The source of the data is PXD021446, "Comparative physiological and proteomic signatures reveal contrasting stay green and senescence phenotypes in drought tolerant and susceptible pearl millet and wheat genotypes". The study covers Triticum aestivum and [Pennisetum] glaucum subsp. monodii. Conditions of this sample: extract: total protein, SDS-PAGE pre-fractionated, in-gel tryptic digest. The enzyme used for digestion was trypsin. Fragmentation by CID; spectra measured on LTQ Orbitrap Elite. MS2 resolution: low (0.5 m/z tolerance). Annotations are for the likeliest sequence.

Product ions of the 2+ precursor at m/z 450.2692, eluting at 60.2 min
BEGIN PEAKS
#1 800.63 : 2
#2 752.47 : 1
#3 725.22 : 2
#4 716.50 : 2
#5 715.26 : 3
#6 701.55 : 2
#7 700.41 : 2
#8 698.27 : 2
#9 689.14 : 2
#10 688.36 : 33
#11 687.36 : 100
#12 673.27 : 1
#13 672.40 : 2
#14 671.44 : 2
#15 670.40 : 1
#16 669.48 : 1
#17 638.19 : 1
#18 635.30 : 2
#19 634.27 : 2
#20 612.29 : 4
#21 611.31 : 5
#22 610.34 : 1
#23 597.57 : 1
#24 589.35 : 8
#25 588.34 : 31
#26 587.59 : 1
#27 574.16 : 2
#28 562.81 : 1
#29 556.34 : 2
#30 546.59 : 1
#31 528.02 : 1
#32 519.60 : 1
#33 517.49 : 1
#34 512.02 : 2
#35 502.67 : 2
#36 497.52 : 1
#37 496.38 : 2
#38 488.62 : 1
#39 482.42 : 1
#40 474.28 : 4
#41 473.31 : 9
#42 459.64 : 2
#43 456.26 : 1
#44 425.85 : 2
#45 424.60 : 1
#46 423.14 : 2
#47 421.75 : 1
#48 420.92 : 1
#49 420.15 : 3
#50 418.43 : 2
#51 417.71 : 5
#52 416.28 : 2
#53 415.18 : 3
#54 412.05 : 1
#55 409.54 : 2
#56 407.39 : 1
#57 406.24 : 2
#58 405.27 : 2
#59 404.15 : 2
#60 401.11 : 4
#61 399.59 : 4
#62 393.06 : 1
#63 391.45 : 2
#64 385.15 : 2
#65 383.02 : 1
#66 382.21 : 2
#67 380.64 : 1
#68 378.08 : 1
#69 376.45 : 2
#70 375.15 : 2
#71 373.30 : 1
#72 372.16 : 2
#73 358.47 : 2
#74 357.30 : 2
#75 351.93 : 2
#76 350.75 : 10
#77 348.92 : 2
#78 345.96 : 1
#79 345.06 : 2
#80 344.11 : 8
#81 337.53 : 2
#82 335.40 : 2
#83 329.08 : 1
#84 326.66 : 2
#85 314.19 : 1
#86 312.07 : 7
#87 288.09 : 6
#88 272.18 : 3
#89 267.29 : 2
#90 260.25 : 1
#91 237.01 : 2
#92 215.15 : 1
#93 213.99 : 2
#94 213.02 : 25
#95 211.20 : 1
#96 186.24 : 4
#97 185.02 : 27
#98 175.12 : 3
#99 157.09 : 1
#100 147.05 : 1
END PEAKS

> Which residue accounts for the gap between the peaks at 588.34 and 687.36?
The two peaks differ by 99.02; this matches valine (V), residue mass 99.07.

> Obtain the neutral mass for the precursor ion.
898.524 Da, which is the difference m/z − 1.00728 multiplied by 2.

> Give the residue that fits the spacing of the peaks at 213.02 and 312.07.
The distance between the peaks is 99.05, which fits the residue mass of valine (V), 99.07.

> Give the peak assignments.
- y1, 175.12
- y2, 288.09
- y4, 473.31
- y5, 588.34
- y6, 687.36
- y7, 800.63
- b2, 213.02
- b3, 312.07
- a2, 185.02
- y5 isotope, 589.35
- y6 isotope, 688.36

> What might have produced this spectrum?
VIVDGQLR (near certain, 99%)

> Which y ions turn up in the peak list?
y1, y2, y4, y5, y6 and y7.